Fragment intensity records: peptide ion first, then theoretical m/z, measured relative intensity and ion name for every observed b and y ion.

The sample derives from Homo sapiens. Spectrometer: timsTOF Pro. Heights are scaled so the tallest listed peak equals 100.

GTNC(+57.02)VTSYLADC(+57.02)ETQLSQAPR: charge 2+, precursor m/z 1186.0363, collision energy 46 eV
471.267 56 y4
532.218 64 b5
558.299 29 y5
633.266 67 b6
900.490 75 y8
1067.483 81 b10
1189.563 57 y10
1304.590 73 y11
1375.627 100 y12

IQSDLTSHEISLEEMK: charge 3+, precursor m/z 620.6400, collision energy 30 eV
242.150 54 b2
407.196 68 y3
536.238 71 y4
601.790 93 y10++
649.323 36 y5
708.856 52 y12++
727.362 47 b13++
736.355 6 y6
766.369 50 y13++
791.883 68 b14++
809.885 96 y14++
849.439 77 y7
873.914 100 y15++
882.432 52 b8
978.481 41 y8
1011.474 54 b9
1115.540 17 y9
1202.572 23 y10

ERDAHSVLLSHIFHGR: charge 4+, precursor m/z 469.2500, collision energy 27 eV
305.141 100 b5++
348.657 77 b6++
369.199 51 y3
398.191 65 b7++
401.178 48 b3
472.215 68 b4
483.767 62 y8++
516.268 50 y4
540.309 99 y9++
609.274 39 b5
629.352 98 y5
633.359 35 y11++
766.411 65 y6
795.374 26 b7
853.443 57 y7
966.527 34 y8
1108.575 25 b10

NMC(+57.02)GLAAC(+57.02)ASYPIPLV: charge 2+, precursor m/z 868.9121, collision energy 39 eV
328.223 53 y3
538.360 100 y5
647.264 58 b6
949.369 63 b9
1019.523 85 y9
1161.597 48 y11